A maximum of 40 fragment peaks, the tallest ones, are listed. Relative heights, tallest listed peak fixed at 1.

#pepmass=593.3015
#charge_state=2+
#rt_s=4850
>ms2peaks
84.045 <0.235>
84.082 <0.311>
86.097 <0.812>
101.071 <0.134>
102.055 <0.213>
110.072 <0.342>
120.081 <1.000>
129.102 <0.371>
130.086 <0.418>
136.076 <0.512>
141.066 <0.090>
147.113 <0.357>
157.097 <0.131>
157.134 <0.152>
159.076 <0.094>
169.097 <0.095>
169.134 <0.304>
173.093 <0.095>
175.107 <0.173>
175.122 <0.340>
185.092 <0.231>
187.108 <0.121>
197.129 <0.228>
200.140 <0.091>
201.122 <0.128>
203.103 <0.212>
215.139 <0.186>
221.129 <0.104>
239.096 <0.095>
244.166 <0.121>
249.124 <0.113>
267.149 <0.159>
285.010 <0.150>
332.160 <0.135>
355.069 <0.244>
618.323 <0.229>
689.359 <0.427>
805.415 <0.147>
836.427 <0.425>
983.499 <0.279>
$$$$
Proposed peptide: TTFFASQVER, 0.99
Mods: none; Molecular formula: C53H80N14O17; Error: +4.9 ppm; Matched intensity: 40%; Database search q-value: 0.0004; From protein: Cytosolic purine 5'-nucleotidase (ntfc-1, Q95X21); Protein positions: 419-428; Taxon: Caenorhabditis elegans; Observed mass: 1184.588 Da
Peak labels: imm E-H2O = 84.045; imm Q = 101.071; imm E = 102.055; imm F = 120.081; a2 = 175.107; y1 = 175.122; b2-H2O = 185.092; b2 = 203.103; b3-H2O = 332.160; y5 = 618.323; y6 = 689.359; y7 = 836.427; y8 = 983.499

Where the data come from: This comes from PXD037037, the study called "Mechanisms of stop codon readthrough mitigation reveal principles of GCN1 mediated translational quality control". The study covers Caenorhabditis elegans and Homo sapiens. Peptides were generated by digestion with trypsin. Acquisition details: instrument Q Exactive HF, fragmentation HCD.